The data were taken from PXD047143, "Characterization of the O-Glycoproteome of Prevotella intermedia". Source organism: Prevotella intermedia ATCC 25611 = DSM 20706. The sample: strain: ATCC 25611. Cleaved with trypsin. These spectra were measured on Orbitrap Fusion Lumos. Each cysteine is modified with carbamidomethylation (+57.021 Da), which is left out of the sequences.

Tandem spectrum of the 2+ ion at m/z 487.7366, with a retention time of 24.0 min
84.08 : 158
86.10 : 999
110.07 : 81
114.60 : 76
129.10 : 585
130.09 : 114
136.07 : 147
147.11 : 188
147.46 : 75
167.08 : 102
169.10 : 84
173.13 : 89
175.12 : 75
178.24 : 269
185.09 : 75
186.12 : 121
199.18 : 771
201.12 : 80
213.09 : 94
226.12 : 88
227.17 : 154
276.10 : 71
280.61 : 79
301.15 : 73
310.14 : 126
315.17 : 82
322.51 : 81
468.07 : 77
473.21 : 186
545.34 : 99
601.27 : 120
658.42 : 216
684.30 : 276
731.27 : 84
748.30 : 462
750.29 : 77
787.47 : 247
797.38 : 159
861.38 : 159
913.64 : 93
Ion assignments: y1 +K 147.11 | y2 +M[+31.9898] 310.14 | y3 +Y 473.21 | y4 +Q 601.27 | y5 +M[+15.9949] 748.30 | y6 +I 861.38 | b2 +LI 227.17 | y1-H2O 129.10 | y1-NH3 130.09 | y5-CH4SO 684.30 | y5-NH3 731.27 | y6-CH4SO 797.38 | a2 199.18 | int(M[+15.9949]Q) 276.10 | imm K-NH3 84.08 | imm L/I 86.10 | imm Y 136.07
Best hit: LIM[+15.9949]QYM[+31.9898]K
ID confidence: good, 90%
Modified residues: oxidation on M3 and dioxidation on M6
Calculated mass: 973.4613 Da
Precursor mass error: -2.7 ppm
Share of listed intensity explained: 66%
Cleavages seen: 6 of 6
Order not shown by the fragments: none